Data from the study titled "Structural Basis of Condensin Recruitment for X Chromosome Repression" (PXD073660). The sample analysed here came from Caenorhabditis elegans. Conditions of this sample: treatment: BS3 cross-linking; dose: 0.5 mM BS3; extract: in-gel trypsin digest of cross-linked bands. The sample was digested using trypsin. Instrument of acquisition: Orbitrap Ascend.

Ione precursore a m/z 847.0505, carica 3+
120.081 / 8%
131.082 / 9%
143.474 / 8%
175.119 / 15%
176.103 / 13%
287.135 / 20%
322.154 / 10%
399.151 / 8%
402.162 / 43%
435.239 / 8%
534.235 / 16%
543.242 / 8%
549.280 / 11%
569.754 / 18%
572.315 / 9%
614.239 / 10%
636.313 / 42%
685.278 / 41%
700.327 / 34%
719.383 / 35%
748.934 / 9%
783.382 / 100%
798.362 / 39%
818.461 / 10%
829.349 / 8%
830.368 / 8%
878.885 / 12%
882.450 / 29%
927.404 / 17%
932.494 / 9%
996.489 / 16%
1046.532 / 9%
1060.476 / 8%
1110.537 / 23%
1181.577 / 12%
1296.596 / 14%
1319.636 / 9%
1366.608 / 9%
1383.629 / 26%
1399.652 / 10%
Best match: [Carbamidomethyl]-TQDPDAIEGTASDANNVFSNLM[Oxidation]R - moderate
Neutral mass: 2538.130 Da
What each peak is: 120.081 imm F, 131.082 a1, 175.119 y1, 287.135 b2, 322.154 y2, 399.151 int(DPDA), 402.162 b3, 435.239 y3, 549.280 y4, 572.315 y5-CH4SO, 614.239 b5, 636.313 y5, 685.278 b6, 719.383 y6-CH4SO, 783.382 y6, 798.362 b7, 882.450 y7, 927.404 b8, 932.494 y8-CH4SO, 996.489 y8, 1046.532 y9-CH4SO, 1110.537 y9, 1181.577 y10, 1296.596 y11, 1319.636 y12-CH4SO, 1366.608 y12-NH3, 1383.629 y12